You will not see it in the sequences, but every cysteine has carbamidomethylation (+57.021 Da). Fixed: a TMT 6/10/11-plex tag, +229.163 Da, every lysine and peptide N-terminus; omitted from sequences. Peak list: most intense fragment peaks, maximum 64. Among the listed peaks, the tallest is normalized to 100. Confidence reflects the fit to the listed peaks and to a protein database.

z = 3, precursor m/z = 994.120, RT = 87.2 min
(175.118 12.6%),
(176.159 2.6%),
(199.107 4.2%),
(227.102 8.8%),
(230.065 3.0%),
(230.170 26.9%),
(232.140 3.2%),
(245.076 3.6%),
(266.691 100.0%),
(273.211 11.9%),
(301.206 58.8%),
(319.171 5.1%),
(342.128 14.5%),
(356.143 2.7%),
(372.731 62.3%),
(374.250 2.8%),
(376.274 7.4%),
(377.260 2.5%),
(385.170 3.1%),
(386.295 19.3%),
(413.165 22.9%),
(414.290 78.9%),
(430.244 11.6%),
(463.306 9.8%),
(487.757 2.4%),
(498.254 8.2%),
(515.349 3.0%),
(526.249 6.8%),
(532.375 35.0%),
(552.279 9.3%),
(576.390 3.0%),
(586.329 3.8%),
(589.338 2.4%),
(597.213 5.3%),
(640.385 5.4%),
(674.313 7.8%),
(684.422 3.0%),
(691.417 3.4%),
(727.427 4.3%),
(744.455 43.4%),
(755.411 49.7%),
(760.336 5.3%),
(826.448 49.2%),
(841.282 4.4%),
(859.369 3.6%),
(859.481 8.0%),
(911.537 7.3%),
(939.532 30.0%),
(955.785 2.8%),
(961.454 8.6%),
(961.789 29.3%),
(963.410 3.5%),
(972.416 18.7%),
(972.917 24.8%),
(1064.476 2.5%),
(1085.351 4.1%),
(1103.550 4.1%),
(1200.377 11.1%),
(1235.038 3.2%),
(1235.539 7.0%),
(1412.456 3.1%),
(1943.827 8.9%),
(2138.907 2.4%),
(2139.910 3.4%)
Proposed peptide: AIPEDAIPEES(+79.97)GDEDEDDPDKR
Certainty: 99%
Modifications: phosphorylation on S11 | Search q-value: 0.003 | Source protein: Histone deacetylase 1 (HDAC1, Q13547) | Taxon: Homo sapiens | Measured neutral mass: 2979.338 Da | Peptide ends: one end was not made by the enzyme | Residues the ladder does not order: P3-E4, P8-S11, G12-D13, E14-D15, P19-D20
Peaks accounted for: y1 at 175.118 | y2 at 532.375 | y2 2+ at 266.691 | y4 at 744.455 | y4 2+ at 372.731 | y5 at 859.481 | y5 2+ at 430.244 | y6 2+ at 487.757 | y7 at 1103.550 | y7 2+ at 552.279 | y9 2+ at 674.313 | y11 2+ at 760.336 | b1 at 301.206 | b2 at 414.290 | b4 at 640.385 | b5 at 755.411 | b6 at 826.448 | b7 at 939.532 | y2-NH3 at 515.349 | y4-NH3 at 727.427 | y13-H3PO4 2+ at 859.369 | y15-H3PO4 at 1943.827 | y15-H3PO4 2+ at 972.416 | y17-H3PO4 2+ at 1064.476 | y20-H3PO4 2+ at 1235.038 | b18-H3PO4 at 2138.907 | a1 at 273.211 | a2 at 386.295 | a7 at 911.537 | parent-H3PO4 3+ at 961.454 | int PE-CO at 199.107 | int PE at 227.102 | int ED at 245.076 | int PED at 342.128 | int PEE at 356.143 | int PEDA at 413.165 | int PEDAI at 526.249 | whole tag at 230.170 | y15-H3PO4 2+ iso1 at 972.917 | y20-H3PO4 2+ iso1 at 1235.539 | b18-H3PO4 iso1 at 2139.910

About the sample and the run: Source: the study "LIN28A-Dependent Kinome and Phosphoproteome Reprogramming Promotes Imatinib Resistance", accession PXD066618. This sample is of Homo sapiens origin. The sample: material: cells; medium: IMDM with GlutaMAX and 10% fetal bovine serum; extract: pSer/pThr phosphopeptides (Ti4+-IMAC). The proteins were cleaved with trypsin. The instrument was Q Exactive Plus, and the fragmentation method was HCD.